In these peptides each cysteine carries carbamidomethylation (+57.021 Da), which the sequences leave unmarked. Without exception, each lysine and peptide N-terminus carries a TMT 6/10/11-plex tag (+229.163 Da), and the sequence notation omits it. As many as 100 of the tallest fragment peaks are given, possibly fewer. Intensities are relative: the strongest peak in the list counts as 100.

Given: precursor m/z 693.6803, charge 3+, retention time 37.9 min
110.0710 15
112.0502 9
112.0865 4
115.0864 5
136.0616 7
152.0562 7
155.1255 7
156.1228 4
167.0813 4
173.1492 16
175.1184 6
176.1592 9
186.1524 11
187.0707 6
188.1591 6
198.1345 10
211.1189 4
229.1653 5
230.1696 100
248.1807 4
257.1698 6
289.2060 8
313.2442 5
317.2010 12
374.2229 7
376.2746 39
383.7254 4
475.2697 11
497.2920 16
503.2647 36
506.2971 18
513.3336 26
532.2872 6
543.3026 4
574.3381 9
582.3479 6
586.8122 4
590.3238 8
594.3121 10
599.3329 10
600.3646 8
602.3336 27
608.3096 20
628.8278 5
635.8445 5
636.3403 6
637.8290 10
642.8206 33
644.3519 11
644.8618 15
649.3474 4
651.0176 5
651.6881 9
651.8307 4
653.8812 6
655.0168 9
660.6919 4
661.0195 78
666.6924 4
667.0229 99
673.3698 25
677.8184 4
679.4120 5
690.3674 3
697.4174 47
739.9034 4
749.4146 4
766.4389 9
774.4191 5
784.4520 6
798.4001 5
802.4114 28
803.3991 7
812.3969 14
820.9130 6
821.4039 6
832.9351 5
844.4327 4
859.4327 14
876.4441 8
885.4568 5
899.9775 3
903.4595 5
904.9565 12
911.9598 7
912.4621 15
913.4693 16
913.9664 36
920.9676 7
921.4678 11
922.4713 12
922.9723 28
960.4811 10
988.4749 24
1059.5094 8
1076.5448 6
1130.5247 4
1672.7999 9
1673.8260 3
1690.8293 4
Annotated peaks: 376.2746 y1 +K; 513.3336 y2 +H; 257.1698 y2²⁺; 600.3646 y3 +S; 697.4174 y4 +P; 317.2010 b1 +S; 374.2229 b2 +G; 503.2647 b3 +E; 602.3336 b4 +V; 673.3698 b5 +A; 802.4114 b6 +E; 859.4327 b7 +G; 988.4749 b8 +E; 1059.5094 b9 +A; 608.3096 b10²⁺ +R; 679.4120 y4-H2O; 766.4389 y5-H3PO4; 383.7254 y5-H3PO4²⁺; 497.2920 y7-H3PO4²⁺; 590.3238 y9-H3PO4²⁺; 690.3674 y11-H3PO4²⁺; 739.9034 y12-H3PO4²⁺; 832.9351 y14-H3PO4²⁺; 642.8206 b11-H3PO4²⁺; 803.3991 b14-H3PO4²⁺; 289.2060 a1; 475.2697 a3; 574.3381 a4; 774.4191 a6; 960.4811 a8; 661.0195 precursor-H3PO4³⁺; 187.0707 int(GE); 110.0710 immonium H; 112.0865 immonium R-NH3; 230.1696 intact tag
Match: SGEVAEGEARS[Phospho]PSHK
How sure: 0.99
Monoisotopic mass: 2078.0199 Da
Mass error: -0.4 ppm
Neutral mass: 2078.019 Da

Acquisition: The material is from Homo sapiens. Digested with trypsin. Note that the instrument was Q Exactive.